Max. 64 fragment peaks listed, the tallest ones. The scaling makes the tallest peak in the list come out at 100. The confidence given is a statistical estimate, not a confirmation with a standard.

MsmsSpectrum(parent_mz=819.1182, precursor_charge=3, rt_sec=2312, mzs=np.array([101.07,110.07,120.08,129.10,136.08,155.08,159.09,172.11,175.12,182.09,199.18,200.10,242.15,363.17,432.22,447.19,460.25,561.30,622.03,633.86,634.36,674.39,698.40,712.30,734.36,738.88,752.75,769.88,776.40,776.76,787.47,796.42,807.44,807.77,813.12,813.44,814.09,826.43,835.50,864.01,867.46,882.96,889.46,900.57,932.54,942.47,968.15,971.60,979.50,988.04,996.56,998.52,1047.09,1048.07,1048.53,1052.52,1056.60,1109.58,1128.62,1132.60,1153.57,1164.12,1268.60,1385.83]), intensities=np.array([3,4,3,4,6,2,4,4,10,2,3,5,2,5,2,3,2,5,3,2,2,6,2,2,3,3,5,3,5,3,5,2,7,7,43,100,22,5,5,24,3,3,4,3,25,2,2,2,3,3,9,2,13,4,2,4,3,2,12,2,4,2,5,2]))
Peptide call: QAYTQHGGARPFGLALLITGIDR
Confidence in the match: confident, 99%
Also possible: n/a
PTMs: none | Theoretical neutral mass: 2454.3132 Da | Precursor mass error: +8.0 ppm | Explained intensity: 74% | Bond coverage: 13 of 22 | Precursor neutral mass: 2454.333 Da
Matched peaks:
101.07 a(1)
110.07 immonium H
120.08 immonium F
136.08 immonium Y
172.11 a(2)
175.12 y(1)
182.09 b(2)-18
200.10 b(2)
242.15 int GLA
363.17 b(3)
447.19 b(4)-17
460.25 y(4)
561.30 y(5)
674.39 y(6)
698.40 y(20)^3
734.36 b(14)-17^2
752.75 y(21)^3
769.88 b(15)-17^2
787.47 y(7)
813.12 p-18^3
813.44 p-17^3
826.43 b(16)-17^2
835.50 y(16)^2
864.01 y(17)^2
882.96 b(17)-17^2
932.54 y(18)^2
971.60 y(9)
988.04 y(19)-17^2
996.56 y(19)^2
1047.09 y(20)^2
1128.62 y(21)^2
1132.60 b(22)-17^2
1385.83 y(13)

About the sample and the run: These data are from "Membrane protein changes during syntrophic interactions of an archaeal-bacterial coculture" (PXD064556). The study covers Nitratidesulfovibrio vulgaris str. Hildenborough and Methanococcus maripaludis S2. Recorded for this sample: material: whole cells; medium: CCMA medium, anaerobic, 37 °C; time: stationary phase. The sample was digested using trypsin. Fragmentation was carried out by HCD, with Orbitrap Exploris 480 as the instrument.